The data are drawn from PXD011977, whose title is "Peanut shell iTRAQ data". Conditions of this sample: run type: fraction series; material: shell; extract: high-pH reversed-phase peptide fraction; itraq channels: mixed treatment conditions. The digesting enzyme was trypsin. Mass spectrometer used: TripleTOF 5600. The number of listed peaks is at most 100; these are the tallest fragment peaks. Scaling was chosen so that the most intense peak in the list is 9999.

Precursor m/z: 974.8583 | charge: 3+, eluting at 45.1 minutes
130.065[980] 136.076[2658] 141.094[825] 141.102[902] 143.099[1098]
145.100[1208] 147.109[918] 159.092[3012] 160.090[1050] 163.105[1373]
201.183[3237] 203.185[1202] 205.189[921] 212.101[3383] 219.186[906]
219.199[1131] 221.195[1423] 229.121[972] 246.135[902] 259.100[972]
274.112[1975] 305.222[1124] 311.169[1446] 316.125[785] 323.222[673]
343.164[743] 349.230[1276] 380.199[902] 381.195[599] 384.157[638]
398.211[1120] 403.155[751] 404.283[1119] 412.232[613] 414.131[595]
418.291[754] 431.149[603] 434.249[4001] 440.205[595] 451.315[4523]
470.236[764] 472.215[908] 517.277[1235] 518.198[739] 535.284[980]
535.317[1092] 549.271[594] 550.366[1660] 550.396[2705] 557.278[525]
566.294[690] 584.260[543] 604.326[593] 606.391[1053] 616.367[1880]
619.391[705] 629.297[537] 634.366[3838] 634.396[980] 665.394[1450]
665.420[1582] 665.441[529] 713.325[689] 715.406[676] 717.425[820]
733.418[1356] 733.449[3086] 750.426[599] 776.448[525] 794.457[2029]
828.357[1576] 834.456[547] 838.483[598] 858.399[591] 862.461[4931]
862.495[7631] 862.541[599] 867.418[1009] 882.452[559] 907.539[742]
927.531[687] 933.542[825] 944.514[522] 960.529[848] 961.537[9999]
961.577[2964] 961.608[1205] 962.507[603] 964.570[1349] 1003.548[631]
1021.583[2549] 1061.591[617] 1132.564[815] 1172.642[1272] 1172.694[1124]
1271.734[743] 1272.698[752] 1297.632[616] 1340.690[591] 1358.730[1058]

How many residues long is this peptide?
Residue count: 21.

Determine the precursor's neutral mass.
2921.553 Da, i.e. (m/z − 1.00728) × 3.

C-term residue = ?
K, lysine.

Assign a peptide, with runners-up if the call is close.
(+304.21)-ETVVEVPNVSWEDIGGLEN(+0.98)VK(+304.21) 99%

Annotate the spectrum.
Imm-W 159.092 | int VPN 311.169 | int DIGG 343.164 | b1 434.249 | y1 451.315 | y2 550.396 | b3-18 616.367 | b3 634.366 | y3 665.420 | int PNVSWE 713.325 | b4 733.449 | y4-18 776.448 | y4 794.457 | b5 862.495 | y5 907.539 | b6 961.537 | y6 964.570 | y7 1021.583 | b8 1172.642 | b9 1271.734 | b10 1358.730

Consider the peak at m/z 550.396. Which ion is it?
m/z: 550.396 | Ion: y2 | Description: the last 2 residues (VK), charge 1+

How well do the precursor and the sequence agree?
The calculated m/z is 974.8567, so the error is +1.6 ppm.